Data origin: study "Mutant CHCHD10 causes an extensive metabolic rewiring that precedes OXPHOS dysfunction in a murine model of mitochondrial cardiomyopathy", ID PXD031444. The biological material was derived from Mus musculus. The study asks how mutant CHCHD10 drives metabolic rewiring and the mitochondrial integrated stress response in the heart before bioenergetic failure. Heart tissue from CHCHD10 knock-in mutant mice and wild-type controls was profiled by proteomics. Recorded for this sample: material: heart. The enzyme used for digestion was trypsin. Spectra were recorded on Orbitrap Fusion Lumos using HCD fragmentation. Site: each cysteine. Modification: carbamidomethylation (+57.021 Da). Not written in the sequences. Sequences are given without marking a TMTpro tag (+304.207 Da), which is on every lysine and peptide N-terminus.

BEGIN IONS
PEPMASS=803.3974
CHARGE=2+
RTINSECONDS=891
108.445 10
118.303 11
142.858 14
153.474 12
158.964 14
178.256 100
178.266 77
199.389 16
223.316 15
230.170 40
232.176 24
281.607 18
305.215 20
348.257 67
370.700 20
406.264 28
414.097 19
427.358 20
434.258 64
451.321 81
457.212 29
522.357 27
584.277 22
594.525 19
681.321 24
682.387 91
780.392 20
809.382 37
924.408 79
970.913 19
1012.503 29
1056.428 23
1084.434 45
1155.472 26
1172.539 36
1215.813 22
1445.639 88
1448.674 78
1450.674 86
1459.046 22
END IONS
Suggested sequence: ECSQDCAK
Confidence: 99%
Modifications: only the fixed ones
Theoretical neutral mass: 1604.7784 Da
Mass error: +1.2 ppm
Bond coverage: 7 of 7
Protein: Proenkephalin-A (Penk, P22005)
Protein positions: 25-32
Organism: Mus musculus
Stretches of unproven order: none
Fragment matches: y1 (451.321) | y2 (522.357) | y3 (682.387) | y6 (1012.503) | y7 (1172.539) | b1 (434.258) | b3 (681.321) | b4 (809.382) | b5 (924.408) | b6 (1084.434) | b7 (1155.472) | y4-NH3 (780.392) | a1 (406.264) | cleaved tag (305.215)